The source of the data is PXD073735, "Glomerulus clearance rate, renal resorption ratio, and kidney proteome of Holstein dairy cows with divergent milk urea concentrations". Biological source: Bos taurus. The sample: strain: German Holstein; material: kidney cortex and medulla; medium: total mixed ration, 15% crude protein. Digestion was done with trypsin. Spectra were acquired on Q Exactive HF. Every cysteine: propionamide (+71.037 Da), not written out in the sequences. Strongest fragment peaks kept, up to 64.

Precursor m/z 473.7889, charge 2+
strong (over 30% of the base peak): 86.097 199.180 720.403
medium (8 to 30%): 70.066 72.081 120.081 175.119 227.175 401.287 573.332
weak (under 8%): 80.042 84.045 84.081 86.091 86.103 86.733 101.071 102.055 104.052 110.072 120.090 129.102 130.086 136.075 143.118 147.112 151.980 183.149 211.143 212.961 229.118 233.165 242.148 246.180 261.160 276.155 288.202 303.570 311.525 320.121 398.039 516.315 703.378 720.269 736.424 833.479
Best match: LLFGDLLR, 0.99
Mods: none; Molecular formula: C45H75N11O11; Calculated monoisotopic mass: 945.5648 Da; Matched intensity: 69%; Bonds covered: 7 of 7; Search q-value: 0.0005; Protein match: Cytoplasmic dynein 2 heavy chain 1 (DYNC2H1, A0AAA9TWT4); Taxon: Bos taurus; Measured neutral mass: 945.563 Da; Residues the ladder does not order: none
Fragment assignments: y1+ 175.119 | y2+ 288.202 | y3+ 401.287 | y4+ 516.315 | y5+ 573.332 | y6+ 720.403 | y7+ 833.479 | b2+ 227.175 | y6-NH3+ 703.378 | a2+ 199.180 | int. DL 229.118 | int. LF-CO 233.165 | int. LF 261.160 | int. FGD 320.121 | imm(L/I) 86.097 | imm(F) 120.081